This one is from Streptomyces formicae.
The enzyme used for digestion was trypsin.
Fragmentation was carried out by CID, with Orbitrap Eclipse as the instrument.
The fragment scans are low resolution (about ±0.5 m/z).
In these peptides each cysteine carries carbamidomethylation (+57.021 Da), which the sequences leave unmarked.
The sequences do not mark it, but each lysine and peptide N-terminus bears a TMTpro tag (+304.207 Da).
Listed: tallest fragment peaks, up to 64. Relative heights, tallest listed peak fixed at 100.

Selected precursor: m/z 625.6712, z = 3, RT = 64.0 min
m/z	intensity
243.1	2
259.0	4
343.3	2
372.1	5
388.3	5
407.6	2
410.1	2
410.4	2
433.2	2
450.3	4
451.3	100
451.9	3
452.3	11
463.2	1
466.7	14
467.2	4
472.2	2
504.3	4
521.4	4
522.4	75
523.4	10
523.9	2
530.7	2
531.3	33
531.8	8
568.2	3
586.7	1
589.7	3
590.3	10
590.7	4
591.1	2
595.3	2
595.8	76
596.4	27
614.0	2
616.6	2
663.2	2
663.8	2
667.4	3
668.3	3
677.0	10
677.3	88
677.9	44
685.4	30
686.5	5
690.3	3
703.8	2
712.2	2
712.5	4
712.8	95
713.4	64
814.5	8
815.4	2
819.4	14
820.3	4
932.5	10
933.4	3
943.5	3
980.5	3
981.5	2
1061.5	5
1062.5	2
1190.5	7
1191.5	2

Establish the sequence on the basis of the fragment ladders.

Precursor (3+) at m/z 625.6712: neutral mass 1873.992 Da.

y ions: C-terminus first, starting mass water plus a proton (19.018):
y1 451.3: +432.3 = K(+304.21)
y2 522.4: +71.1 = A
y3 685.4: +163.0 = Y
y4 814.5: +129.1 = E
y5 943.5: +129.0 = E
MH+ - last y ion: 931.5 = an unread stretch

The b series is read from the N-terminus and starts from a proton (1.007):
b? 690.3: +689.3 = an unread stretch
b? 819.4: +129.1 = E
b? 932.5: +113.1 = L/I
b? 1061.5: +129.0 = E
b? 1190.5: +129.0 = E
Gap between the last b ion and the whole peptide (MH+, less water): 666.5 = an unread stretch

These steps get as far as [689.3 Da]ELEEYAK, leaving the gaps open. L is written for L/I.

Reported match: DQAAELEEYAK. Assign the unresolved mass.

The gap of 689.3 is [+304.2071]-DQAA, calculated 689.367.
Whole peptide: calculated 1873.992 Da, measured 1873.992.

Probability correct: 99%
Annotated peaks:
410.4  b5²⁺
451.3  y1
466.7  b6²⁺
504.3  y2-H2O
522.4  y2
523.4  y2 13C
531.3  b7²⁺
595.8  b8²⁺
667.4  y3-H2O
677.3  b9²⁺
685.4  y3
686.5  y3 13C
690.3  b4
712.8  b10²⁺
814.5  y4
815.4  y4 13C
819.4  b5
820.3  b5 13C
932.5  b6
933.4  b6 13C
943.5  y5
1061.5  b7
1062.5  b7 13C
1190.5  b8
1191.5  b8 13C